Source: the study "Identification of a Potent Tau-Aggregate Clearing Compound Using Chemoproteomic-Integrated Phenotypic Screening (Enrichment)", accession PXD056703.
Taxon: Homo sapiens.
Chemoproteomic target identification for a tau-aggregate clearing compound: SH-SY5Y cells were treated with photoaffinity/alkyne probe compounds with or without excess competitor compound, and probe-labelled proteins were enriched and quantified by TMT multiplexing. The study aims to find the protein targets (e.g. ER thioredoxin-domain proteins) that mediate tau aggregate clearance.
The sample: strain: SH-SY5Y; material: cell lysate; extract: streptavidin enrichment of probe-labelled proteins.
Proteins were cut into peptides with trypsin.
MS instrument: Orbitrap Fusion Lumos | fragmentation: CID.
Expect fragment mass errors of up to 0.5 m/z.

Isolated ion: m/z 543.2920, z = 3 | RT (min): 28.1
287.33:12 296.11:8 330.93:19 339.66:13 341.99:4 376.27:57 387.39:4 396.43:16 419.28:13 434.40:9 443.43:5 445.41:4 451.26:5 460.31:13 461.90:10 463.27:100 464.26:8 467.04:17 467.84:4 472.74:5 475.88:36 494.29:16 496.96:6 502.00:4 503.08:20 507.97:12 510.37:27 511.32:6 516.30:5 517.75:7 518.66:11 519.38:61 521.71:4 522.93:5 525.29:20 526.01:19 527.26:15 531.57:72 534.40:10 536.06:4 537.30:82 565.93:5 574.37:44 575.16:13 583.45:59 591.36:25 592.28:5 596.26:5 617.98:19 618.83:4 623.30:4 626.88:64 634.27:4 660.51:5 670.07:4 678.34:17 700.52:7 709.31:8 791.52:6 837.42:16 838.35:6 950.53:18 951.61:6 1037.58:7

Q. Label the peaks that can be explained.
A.
296.11,y3++
339.66,y4++
376.27,y1
396.43,y5++
419.28,b7++
460.31,y6++
463.27,y2
475.88,b8++
507.97,y7-H2O++
510.37,b9-H2O++
519.38,b9++
537.30,precursor-H2O+++
583.45,b10++
591.36,y3
592.28,y3 iso1
596.26,b5
617.98,b11-H2O++
626.88,b11++
678.34,y4
709.31,b6
791.52,y5
837.42,b7
838.35,b7 iso1
950.53,b8
951.61,b8 iso1
1037.58,b9

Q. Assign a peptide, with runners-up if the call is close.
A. NTHENIQLSQSK[+229.1629]
Probability: 99%
Not ruled out: n/a

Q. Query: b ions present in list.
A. b5, b6, b7, b8, b9, b10 and b11.

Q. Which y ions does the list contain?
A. y1, y2, y3, y4, y5 and y6.

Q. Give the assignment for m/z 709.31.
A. m/z 709.31 is labelled b6, which refers to the first 6 residues (NTHENI), charge 1+.